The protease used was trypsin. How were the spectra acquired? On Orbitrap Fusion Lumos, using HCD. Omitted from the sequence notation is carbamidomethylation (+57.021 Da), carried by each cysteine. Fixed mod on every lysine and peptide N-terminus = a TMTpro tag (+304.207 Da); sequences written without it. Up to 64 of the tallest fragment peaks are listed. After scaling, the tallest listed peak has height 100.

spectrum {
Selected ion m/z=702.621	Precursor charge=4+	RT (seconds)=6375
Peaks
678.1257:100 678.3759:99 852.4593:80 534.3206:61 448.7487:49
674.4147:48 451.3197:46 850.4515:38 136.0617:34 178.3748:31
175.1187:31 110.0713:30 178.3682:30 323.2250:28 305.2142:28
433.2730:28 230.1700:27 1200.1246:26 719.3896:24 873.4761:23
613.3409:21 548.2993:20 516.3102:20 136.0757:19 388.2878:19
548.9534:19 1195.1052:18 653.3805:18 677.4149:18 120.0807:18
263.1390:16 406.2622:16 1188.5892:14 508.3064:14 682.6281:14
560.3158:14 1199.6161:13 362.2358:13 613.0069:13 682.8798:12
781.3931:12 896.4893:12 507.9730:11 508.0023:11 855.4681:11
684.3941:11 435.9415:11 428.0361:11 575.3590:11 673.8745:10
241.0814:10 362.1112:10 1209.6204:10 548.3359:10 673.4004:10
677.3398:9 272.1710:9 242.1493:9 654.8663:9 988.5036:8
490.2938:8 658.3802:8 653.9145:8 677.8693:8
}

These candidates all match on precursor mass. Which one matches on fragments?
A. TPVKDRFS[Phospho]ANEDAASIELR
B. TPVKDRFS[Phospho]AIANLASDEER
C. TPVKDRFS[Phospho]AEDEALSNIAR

C, that is, TPVKDRFS[Phospho]AEDEALSNIAR.

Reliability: 0.98
Fragment ions:
120.0807,imm. F
175.1187,y1
305.2142,intact tag
406.2622,b1
435.9415,b6^3
560.3158,y5
575.3590,b5^2
673.4004,y6
678.1257,prec-98^4
678.3759,prec-98^4 M+1
855.4681,y8-18
873.4761,y8
988.5036,y9
1188.5892,y11